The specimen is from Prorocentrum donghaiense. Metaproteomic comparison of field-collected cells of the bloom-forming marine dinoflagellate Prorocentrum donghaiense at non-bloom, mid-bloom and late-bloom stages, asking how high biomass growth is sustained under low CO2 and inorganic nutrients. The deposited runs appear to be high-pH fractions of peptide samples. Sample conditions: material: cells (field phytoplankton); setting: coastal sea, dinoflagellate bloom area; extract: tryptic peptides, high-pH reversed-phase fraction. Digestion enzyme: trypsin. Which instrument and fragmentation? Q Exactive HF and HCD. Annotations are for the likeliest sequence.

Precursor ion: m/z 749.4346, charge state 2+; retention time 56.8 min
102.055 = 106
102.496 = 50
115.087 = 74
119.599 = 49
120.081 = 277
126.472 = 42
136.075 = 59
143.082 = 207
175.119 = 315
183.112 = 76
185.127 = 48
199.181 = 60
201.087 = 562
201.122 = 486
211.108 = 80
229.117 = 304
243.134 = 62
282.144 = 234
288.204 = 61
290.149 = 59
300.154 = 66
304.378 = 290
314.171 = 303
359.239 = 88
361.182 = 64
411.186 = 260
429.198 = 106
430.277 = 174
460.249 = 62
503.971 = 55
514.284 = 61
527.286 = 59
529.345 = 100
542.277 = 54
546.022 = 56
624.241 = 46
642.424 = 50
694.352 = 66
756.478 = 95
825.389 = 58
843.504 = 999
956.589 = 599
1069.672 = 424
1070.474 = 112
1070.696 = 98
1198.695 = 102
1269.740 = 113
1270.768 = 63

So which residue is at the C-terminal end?
R, arginine.

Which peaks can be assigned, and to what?
* 175.119 = y1 +R
* 288.204 = y2 +L
* 359.239 = y3 +A
* 430.277 = y4 +A
* 529.345 = y5 +V
* 642.424 = y6 +L
* 756.478 = y7 +N
* 843.504 = y8 +S
* 956.589 = y9 +I
* 1069.672 = y10 +L
* 1269.740 = y12 +AE
* 229.117 = b2 +EV
* 300.154 = b3 +A
* 429.198 = b4 +E
* 542.277 = b5 +L
* 211.108 = b2-18
* 282.144 = b3-18
* 411.186 = b4-18
* 102.055 = a1
* 201.122 = a2
* 514.284 = a5
* 115.087 = AA-28 internal
* 143.082 = AA internal
* 185.127 = AL internal
* 201.087 = AE internal
* 243.134 = EL internal
* 314.171 = AEL internal

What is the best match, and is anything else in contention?
EVAELISNLVAALR [firm, 99%]

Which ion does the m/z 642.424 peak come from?
m/z 642.424 is due to y6, that is, the last 6 residues (LVAALR), charge 1+.